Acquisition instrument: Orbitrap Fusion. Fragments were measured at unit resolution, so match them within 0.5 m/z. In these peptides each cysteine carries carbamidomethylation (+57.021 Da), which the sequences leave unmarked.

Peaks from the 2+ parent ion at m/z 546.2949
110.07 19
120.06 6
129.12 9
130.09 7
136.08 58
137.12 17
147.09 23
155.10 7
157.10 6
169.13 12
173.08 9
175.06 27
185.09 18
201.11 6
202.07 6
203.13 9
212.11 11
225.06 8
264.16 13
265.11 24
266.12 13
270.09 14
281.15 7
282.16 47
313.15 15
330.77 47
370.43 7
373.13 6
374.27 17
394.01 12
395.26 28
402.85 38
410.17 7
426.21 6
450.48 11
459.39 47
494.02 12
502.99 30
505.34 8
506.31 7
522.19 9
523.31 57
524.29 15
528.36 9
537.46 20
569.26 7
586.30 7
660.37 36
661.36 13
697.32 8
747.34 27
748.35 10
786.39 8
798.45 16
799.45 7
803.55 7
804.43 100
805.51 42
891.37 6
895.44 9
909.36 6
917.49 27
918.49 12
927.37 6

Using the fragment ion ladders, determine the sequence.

Precursor record: m/z 546.2949 | charge 2+ | neutral mass 1090.575 Da.

y series, C-terminal end first, starting from the mass of water plus a proton (19.018):
y ion 185.09: +166.07 = unidentified residues
y ion 282.16: +97.07 = P
y ion 395.26: +113.10 = L/I
y ion 523.31: +128.05 = K/Q
y ion 660.37: +137.06 = H
y ion 747.34: +86.97 = S
y ion 804.43: +57.09 = G
y ion 917.49: +113.06 = L/I
Delta mass, final y ion to intact peptide (MH+): 174.09 = tentatively S + S

b ladder (N-terminus first), start = proton (1.007):
b2 175.06: +174.05 = tentatively S + S
b ion 569.26: +394.20 = unidentified residues
b ion 697.32: +128.06 = K/Q
Between the last b ion and the whole peptide (MH+ - H2O): 376.25 = unidentified residues

What the steps support is (174.05 Da)LGSH(K/Q)LP(166.07 Da); they leave the rest open. Mass does not tell L from I, so L stands for either.

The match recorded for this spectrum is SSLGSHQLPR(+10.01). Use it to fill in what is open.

Gap 174.05 -> SS (174.064)
Gap 166.07 -> R(+10.01) (166.109)
The peptide's calculated mass is 1090.576 Da.

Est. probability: 99%
Matched peaks:
110.07 → Imm-H
147.09 → a2+
157.10 → b2-H2O+
175.06 → b2+
185.09 → y1+
264.16 → y2-H2O+
265.11 → y2-NH3+
270.09 → b3-H2O+
282.16 → y2+
330.77 → y5++
374.27 → y6++
395.26 → y3+
402.85 → y7++
459.39 → y8++
502.99 → y9++
505.34 → y4-H2O+
523.31 → y4+
524.29 → y4+ 13C
537.46 → p-H2O++
569.26 → b6+
660.37 → y5+
661.36 → y5+ 13C
697.32 → b7+
747.34 → y6+
748.35 → y6+ 13C
786.39 → y7-H2O+
804.43 → y7+
805.51 → y7+ 13C
917.49 → y8+
918.49 → y8+ 13C